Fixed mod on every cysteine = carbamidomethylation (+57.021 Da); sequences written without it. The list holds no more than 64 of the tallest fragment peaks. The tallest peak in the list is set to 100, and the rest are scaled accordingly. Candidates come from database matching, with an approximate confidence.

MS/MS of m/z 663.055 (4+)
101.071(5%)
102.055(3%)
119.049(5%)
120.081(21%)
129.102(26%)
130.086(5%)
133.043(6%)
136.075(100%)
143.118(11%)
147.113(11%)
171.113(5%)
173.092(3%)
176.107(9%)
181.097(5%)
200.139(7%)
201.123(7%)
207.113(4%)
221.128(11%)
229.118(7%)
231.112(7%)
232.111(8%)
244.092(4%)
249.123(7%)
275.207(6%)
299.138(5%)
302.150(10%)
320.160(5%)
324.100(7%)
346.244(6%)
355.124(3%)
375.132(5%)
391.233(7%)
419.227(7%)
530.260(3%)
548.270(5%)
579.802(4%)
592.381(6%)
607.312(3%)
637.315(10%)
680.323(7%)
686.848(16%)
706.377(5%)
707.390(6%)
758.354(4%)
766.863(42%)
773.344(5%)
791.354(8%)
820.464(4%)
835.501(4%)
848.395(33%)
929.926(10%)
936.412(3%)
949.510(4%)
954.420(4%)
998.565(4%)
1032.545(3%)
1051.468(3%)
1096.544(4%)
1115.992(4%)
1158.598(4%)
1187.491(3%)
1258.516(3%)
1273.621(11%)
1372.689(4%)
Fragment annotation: 147.113 (y1) | 275.207 (y2) | 346.244 (y3) | 592.381 (y5) | 835.501 (y7) | 998.565 (y8) | 1158.598 (y9) | 579.802 (y9 2+) | 1273.621 (y10) | 637.315 (y10 2+) | 1372.689 (y11) | 686.848 (y11 2+) | 766.863 (y12 2+) | 848.395 (y13 2+) | 929.926 (y14 2+) | 1051.468 (y16 2+) | 1115.992 (y17 2+) | 249.123 (b2) | 320.160 (b3) | 419.227 (b4) | 548.270 (b5) | 791.354 (b7) | 954.420 (b8) | 129.102 (y1-H2O) | 130.086 (y1-NH3) | 758.354 (y12-NH3 2+) | 231.112 (b2-H2O) | 302.150 (b3-H2O) | 530.260 (b5-H2O) | 773.344 (b7-H2O) | 936.412 (b8-H2O) | 221.128 (a2) | 391.233 (a4) | 143.118 (int. AV-CO) | 171.113 (int. AV) | 173.092 (int. TA) | 200.139 (int. AK) | 201.123 (int. VE-CO) | 229.118 (int. VE) | 244.092 (int. DQ) | 324.100 (int. YC) | 375.132 (int. CVD) | 101.071 (immonium Q) | 102.055 (immonium E) | 120.081 (immonium F) | 133.043 (immonium C(cam)) | 136.075 (immonium Y)
Candidate: FTAVEDQYYCVDCYKN[Deamidated]FVAKK
Assignment confidence: secure, 98%
Modified residues: deamidation on N16
Theoretical neutral mass: 2648.1927 Da
Backbone bonds with an ion: 16 of 20
Source protein: Four and a half LIM domains protein 1 (FHL1, Q13642)
Stretches of unproven order: F1-T2, D6-Q7, K15-N16, F17-V18

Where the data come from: Sample species: Homo sapiens. Sample conditions: material: right atrium biopsy; clinical group: mitral valve regurgitation; fraction: 11. Peptides were produced with trypsin as the protease. The measurements used Q Exactive as the mass spectrometer and HCD for fragmentation.